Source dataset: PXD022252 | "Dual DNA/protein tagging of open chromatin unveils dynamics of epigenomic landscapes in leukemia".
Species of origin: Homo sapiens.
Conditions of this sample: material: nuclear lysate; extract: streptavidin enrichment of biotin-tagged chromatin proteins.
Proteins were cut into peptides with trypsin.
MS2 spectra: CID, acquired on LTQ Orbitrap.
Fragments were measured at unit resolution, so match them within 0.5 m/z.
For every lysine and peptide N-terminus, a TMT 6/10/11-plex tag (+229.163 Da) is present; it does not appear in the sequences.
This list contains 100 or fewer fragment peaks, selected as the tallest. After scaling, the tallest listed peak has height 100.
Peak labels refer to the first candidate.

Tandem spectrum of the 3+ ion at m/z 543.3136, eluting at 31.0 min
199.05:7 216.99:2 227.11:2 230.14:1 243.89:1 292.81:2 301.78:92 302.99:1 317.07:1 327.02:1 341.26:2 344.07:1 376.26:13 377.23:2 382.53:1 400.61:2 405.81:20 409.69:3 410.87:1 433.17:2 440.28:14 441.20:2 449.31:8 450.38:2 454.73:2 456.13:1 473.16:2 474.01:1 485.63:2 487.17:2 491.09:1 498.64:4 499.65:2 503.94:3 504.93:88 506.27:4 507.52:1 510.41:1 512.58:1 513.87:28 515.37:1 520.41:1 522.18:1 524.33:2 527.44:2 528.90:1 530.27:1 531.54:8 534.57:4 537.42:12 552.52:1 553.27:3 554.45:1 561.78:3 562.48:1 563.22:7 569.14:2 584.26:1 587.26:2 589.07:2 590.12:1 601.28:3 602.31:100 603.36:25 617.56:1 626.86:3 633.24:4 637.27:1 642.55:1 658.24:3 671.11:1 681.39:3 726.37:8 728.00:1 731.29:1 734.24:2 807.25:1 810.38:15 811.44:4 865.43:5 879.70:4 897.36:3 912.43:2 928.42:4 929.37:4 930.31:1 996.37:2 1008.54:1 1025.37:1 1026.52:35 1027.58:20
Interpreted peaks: 376.26 y1 +K, 602.31 y3 +PE, 301.78 y3 2+, 409.69 y5 2+ +SE, 440.28 b2 +PI, 681.39 b5 +LGA, 341.26 b5 2+, 810.38 b6 +E, 405.81 b6 2+, 897.36 b7 +S, 449.31 b7 2+, 1026.52 b8 +E, 513.87 b8 2+, 626.86 b10 2+ +PE, 504.93 b8-H2O 2+, 537.42 parent-H2O 3+, 377.23 y1 13C, 441.20 b2 13C, 603.36 y3 13C, 811.44 b6 13C, 1027.58 b8 13C
Suggested sequence: PILGAESEPEK
Reliability: 0.99
Next best: none
PTMs: only the fixed ones; Calculated monoisotopic mass: 1626.9234 Da; Error: -2.7 ppm; Taxon: Homo sapiens